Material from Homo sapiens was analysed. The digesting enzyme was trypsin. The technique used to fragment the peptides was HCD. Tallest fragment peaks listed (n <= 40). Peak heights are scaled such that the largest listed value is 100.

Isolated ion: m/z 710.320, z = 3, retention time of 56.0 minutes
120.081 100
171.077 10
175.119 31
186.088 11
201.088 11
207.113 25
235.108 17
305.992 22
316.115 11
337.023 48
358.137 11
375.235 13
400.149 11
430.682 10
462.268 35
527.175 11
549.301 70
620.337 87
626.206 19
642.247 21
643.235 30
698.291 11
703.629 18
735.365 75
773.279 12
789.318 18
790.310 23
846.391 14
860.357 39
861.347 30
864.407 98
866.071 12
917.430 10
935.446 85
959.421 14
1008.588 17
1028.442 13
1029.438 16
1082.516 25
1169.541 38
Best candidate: (ac)-GANDQDFAVSFAEDASSSLR - 99%
Mods: acetylation on the N-terminus
Theoretical neutral mass: 2127.9345 Da
Bond coverage: 15 of 19
Protein's organism: Homo sapiens
Residues the ladder does not order: G1-A2, N3-D4, Q5-D6, S18-L19
Assigned peaks: Imm-F = 120.081, y8 = 864.407, y6 = 620.337, y9 = 935.446, y7 = 735.365, y5 = 549.301, y11 = 1169.541, y4 = 462.268, y1 = 175.119, b8 = 861.347, b6 = 643.235, y10 = 1082.516, SF-CO internal = 207.113, b7 = 790.310, b6-NH3 = 626.206, SF internal = 235.108, b10-H2O = 1029.438, y8-H2O = 846.391, y3 = 375.235, b7-NH3 = 773.279, AE internal = 201.088, b4 = 400.149, AN internal = 186.088, NDQ internal = 358.137, AED internal = 316.115, b2 = 171.077, y9-H2O = 917.430